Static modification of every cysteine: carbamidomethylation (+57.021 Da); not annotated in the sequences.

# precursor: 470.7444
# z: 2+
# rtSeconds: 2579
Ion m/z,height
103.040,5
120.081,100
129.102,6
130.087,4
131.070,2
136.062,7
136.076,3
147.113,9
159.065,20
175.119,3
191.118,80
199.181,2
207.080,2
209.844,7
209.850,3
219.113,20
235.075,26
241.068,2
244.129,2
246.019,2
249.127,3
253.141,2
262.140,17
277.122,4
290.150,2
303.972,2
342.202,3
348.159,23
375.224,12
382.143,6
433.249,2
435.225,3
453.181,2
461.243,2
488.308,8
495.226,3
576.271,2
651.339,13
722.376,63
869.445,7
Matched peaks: 147.113 y1, 262.140 y2, 375.224 y3, 488.308 y4, 651.339 y5, 722.376 y6, 869.445 y7, 435.225 y7(2+), 219.113 b2, 290.150 b3, 453.181 b4, 129.102 y1-H2O, 130.087 y1-NH3, 244.129 y2-H2O, 191.118 a2, 207.080 internal AM[Dioxidation]-CO, 235.075 internal AM[Dioxidation], 249.127 internal M[Dioxidation]I-CO, 277.122 internal M[Dioxidation]I, 342.202 internal IID, 348.159 internal AM[Dioxidation]I, 382.143 internal FAM[Dioxidation], 461.243 internal AM[Dioxidation]II, 495.226 internal FAM[Dioxidation]I, 120.081 imm. F
Peptide call: AFAM[Dioxidation]IIDK - high, 90%
Molecular formula: C42H69N9O13S
Theoretical neutral mass: 939.4736 Da
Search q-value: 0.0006

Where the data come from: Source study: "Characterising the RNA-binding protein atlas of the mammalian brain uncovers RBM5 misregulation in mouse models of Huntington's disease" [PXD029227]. The sample was obtained from Mus musculus. Sample conditions: material: brain hemisphere dissociated cells; genotype: wild type (R6/2 littermate); treatment: UV cross-linked (254 nm); extract: oligo(dT) pull-down of RNA-bound peptides; method: Q Exactive HF, C18 nanoLC, DDA. The protease here was trypsin. Fragment ions were generated by HCD.